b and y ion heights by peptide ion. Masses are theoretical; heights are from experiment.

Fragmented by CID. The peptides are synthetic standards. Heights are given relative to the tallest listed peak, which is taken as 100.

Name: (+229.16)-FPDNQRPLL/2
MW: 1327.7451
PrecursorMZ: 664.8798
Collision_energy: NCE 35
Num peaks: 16
342.239 5 y(3)+
377.239 46 b(1)+
474.291 1 b(2)+
476.764 4 y(8)++
494.264 53 b(6)++
498.340 3 y(4)+
542.790 6 b(7)++
589.318 97 b(3)+
599.333 12 b(8)++
626.398 4 y(5)+
703.361 6 b(4)+
740.441 100 y(6)+
831.420 7 b(5)+
855.468 3 y(7)+
952.521 83 y(8)+
987.521 3 b(6)+

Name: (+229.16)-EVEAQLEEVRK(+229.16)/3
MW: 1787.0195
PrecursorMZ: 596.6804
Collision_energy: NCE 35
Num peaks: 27
188.642 3 y(1)++
266.692 2 y(2)++
316.226 100 y(3)++
359.213 22 b(1)+
376.276 45 y(1)+
380.748 51 y(4)++
445.269 4 y(5)++
458.281 15 b(2)+
501.811 9 y(6)++
532.377 3 y(2)+
565.840 6 y(7)++
587.324 50 b(3)+
601.359 8 y(8)++
631.445 2 y(3)+
658.361 19 b(4)+
665.880 26 y(9)++
706.883 23 b(10)++
760.488 4 y(4)+
786.419 47 b(5)+
889.530 5 y(5)+
899.504 15 b(6)+
1002.615 3 y(6)+
1028.546 27 b(7)+
1130.673 2 y(7)+
1157.589 26 b(8)+
1201.710 1 y(8)+
1256.657 1 b(9)+

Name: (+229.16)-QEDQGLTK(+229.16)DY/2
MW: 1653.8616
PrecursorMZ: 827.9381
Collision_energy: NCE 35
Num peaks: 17
358.229 6 b(1)+
487.271 9 b(2)+
602.298 68 b(3)+
649.327 1 y(9)++
654.366 6 y(3)+
679.888 17 b(8)++
730.357 7 b(4)+
737.401 100 b(9)++
755.414 10 y(4)+
787.378 5 b(5)+
868.498 3 y(5)+
900.462 7 b(6)+
925.519 10 y(6)+
1001.510 3 b(7)+
1053.578 30 y(7)+
1168.605 9 y(8)+
1297.647 7 y(9)+

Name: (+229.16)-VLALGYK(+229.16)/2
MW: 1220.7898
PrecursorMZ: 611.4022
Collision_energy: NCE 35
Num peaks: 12
329.239 59 b(1)+
376.276 29 y(1)+
442.323 59 b(2)+
513.360 85 b(3)+
539.339 24 y(2)+
596.361 95 y(3)+
626.444 50 b(4)+
683.465 23 b(5)+
709.445 64 y(4)+
780.482 67 y(5)+
846.529 17 b(6)+
893.566 100 y(6)+

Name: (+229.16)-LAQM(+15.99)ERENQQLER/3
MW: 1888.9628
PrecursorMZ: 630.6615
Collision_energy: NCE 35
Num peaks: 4
536.778 2 y(8)++
609.311 100 b(8)++
793.912 1 b(11)++
858.433 3 b(12)++

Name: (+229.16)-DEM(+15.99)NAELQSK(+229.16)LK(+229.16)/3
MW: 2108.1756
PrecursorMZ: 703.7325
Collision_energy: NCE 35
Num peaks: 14
345.197 33 b(1)+
376.276 67 y(1)+
467.328 33 y(4)++
474.240 33 b(2)+
489.360 67 y(2)+
531.358 33 y(5)++
587.900 100 y(6)++
744.961 33 y(9)++
810.919 33 b(10)++
818.479 33 y(10)++
867.461 67 b(11)++
883.000 33 y(11)++
933.650 33 y(4)+
935.398 100 b(6)+